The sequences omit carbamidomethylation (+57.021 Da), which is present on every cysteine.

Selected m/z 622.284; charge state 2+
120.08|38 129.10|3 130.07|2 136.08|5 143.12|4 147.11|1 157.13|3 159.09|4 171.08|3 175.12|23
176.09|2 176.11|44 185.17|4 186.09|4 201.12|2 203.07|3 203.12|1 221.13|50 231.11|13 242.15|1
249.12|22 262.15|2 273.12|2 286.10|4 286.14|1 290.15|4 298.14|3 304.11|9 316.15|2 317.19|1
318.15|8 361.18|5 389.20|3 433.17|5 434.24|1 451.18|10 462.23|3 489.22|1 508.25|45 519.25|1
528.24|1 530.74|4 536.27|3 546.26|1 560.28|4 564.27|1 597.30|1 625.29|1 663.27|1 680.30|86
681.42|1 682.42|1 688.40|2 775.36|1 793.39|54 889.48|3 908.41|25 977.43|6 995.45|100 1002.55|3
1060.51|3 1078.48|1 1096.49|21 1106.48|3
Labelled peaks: 175.12 y(1) +R | 290.15 y(2) +D | 361.18 y(3) +A | 508.25 y(4) +F | 680.30 y(6) +GD | 793.39 y(7) +L | 908.41 y(8) +D | 995.45 y(9) +S | 1096.49 y(10) +T | 249.12 b(2) +FT | 451.18 b(4) +SD | 564.27 b(5) +L | 273.12 y(2)-NH3 | 663.27 y(6)-NH3 | 977.43 y(9)-H2O | 489.22 y(9)-H2O++ | 1078.48 y(10)-H2O | 231.11 b(2)-H2O | 318.15 b(3)-H2O | 433.17 b(4)-H2O | 546.26 b(5)-H2O | 221.13 a(2) | 536.27 a(5) | 203.07 internal-SD | 286.10 internal-TSD-H2O | 286.14 internal-DLG | 298.14 internal-SDL-H2O | 304.11 internal-TSD | 316.15 internal-SDL | 120.08 imm(F)
Interpretation: FTSDLGDFADR
Chance of being right: 0.99
Theoretical neutral mass: 1242.5517 Da
Intensity explained: 82%
Bonds covered: 9 of 10
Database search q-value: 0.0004
Observed mass: 1242.553 Da

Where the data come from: Enzyme: trypsin. The fragmentation method was HCD, and the measurements were made on Q Exactive.